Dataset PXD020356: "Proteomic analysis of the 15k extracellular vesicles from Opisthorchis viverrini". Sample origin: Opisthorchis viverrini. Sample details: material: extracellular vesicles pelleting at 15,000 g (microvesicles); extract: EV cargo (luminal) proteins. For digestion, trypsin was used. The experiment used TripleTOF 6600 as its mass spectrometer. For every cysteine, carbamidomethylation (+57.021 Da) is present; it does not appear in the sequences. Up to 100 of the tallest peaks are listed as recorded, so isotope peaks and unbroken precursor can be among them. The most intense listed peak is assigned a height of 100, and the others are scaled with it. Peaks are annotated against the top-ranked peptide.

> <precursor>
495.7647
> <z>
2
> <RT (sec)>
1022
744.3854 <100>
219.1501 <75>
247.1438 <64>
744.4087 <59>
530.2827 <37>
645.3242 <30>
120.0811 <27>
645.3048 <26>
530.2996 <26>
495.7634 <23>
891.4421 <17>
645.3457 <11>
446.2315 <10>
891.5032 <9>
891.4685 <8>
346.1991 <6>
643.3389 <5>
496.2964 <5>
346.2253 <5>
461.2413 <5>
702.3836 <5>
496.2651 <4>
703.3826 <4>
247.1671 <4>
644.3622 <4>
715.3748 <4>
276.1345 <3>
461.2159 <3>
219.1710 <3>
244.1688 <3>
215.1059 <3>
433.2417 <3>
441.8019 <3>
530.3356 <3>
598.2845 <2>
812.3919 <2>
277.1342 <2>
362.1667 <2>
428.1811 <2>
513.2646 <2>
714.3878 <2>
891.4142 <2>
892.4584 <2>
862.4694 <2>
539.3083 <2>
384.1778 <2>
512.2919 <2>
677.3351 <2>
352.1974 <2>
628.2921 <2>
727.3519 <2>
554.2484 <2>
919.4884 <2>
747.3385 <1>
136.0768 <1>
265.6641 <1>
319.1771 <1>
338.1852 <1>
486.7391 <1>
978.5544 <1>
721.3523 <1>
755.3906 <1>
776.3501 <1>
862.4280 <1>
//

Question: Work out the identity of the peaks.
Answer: 744.3854 y7+ | 219.1501 a2+ | 247.1438 b2+ | 645.3242 y6+ | 120.0811 F immonium | 530.2996 y5+ | 446.2315 y8++ | 891.4685 y8+ | 461.2413 b4+ | 433.2417 y4+ | 428.1811 internal DPNT | 513.2646 y5-NH3+ | 512.2919 y5-H2O+ | 628.2921 y6-NH3+ | 727.3519 y7-NH3+

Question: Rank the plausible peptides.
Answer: VFVDPNTAK [secure, 99%]

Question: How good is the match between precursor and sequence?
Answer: The computed m/z is 495.7664; the error is therefore -3.4 ppm.

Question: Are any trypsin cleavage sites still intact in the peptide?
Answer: None present.

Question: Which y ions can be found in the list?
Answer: y4, y5, y6, y7 and y8.